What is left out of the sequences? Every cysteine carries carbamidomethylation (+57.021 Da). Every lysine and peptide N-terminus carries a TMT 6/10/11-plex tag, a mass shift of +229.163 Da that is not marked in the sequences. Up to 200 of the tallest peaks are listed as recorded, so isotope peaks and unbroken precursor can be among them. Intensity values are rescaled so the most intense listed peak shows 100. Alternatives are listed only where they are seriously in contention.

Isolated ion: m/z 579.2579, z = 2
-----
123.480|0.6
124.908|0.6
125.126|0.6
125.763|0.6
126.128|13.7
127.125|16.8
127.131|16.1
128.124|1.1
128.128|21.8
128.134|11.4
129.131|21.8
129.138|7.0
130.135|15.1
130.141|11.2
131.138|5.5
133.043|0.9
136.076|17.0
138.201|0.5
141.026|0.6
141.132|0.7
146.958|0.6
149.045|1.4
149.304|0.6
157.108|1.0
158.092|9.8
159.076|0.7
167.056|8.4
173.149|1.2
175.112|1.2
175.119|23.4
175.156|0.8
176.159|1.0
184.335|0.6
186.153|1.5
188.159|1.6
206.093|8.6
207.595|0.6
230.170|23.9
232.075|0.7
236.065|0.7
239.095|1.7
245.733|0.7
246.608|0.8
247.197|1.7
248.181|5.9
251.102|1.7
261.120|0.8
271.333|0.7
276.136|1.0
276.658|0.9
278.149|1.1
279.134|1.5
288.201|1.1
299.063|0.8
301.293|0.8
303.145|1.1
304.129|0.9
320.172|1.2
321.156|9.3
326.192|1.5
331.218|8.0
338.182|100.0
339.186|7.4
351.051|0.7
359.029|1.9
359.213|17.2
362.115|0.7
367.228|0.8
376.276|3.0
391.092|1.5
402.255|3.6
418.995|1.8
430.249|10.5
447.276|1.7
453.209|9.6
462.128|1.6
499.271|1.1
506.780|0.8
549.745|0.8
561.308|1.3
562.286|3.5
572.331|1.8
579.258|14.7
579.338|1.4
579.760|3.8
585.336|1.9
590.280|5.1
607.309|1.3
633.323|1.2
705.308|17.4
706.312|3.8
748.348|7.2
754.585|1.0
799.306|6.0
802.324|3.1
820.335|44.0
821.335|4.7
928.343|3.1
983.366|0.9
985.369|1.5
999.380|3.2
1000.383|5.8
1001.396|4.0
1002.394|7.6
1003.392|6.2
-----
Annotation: 126.128 tag reporter, 127.125 tag reporter, 127.131 tag reporter, 128.124 tag reporter, 128.128 tag reporter, 128.134 tag reporter, 129.131 tag reporter, 129.138 tag reporter, 130.135 tag reporter, 130.141 tag reporter, 131.138 tag reporter, 133.043 imm C(cam), 136.076 imm Y, 157.108 y1-H2O, 158.092 y1-NH3, 175.119 y1, 230.170 tag ion, 232.075 internal AC, 320.172 y2-H2O, 321.156 y2-NH3, 331.218 a1, 338.182 y2, 339.186 y2+i, 359.213 b1, 391.092 internal CDD, 402.255 a2, 430.249 b2, 453.209 y3, 462.128 internal ACDD, 562.286 a3, 579.258 precursor^2, 579.760 precursor^2+i, 590.280 b3, 705.308 b4, 706.312 b4+i, 799.306 y6, 802.324 b5-H2O, 820.335 b5, 821.335 b5+i
Proposed peptide: EACDDYR
ID confidence: confident
Runners-up: nothing close
PTMs: only the fixed ones | Molecular formula: C44[13C]4H73N12[15N]O18S | Monoisotopic mass: 1156.5022 Da | Precursor error: -0.8 ppm | Intensity explained: 80% | Protein: Matrix Gla protein (MGP, P08493) | Residues: 71-77 | Species: Homo sapiens | Order taken from the database: none

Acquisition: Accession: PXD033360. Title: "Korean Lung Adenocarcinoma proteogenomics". The sample material stems from Homo sapiens. Recorded for this sample: material: lung tissue; clinical group: never-smoker lung adenocarcinoma without EGFR or ALK alteration; extract: tryptic peptides, high-pH reversed-phase fraction, global proteome; fraction: 18. For digestion, trypsin was used. Spectra were acquired by HCD fragmentation; the instrument was Q Exactive.